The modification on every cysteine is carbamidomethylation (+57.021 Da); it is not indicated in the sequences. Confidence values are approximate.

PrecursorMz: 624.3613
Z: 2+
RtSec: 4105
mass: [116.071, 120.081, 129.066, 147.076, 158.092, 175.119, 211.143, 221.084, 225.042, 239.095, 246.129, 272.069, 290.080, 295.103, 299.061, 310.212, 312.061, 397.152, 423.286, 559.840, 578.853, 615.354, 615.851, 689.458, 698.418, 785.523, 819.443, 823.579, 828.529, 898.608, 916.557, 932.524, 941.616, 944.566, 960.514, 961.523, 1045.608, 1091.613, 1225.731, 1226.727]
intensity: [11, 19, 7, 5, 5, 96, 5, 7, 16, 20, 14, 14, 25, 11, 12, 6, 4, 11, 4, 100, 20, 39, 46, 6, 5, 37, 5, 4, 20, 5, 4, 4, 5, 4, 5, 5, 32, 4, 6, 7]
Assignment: unidentified
Observed mass: 1246.708 Da

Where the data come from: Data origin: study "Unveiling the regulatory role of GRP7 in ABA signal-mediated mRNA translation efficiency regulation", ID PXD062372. The sample under study is from Arabidopsis thaliana. Sample conditions: material: seedlings, 3 days old; strain: Col-0; genotype: pACTIN2::FLAG-eL18y transgenic; extract: anti-FLAG immunoprecipitate; method: in-gel digest, nanoLC-MS/MS Q Exactive. The protease used was trypsin. MS/MS fragmentation: HCD.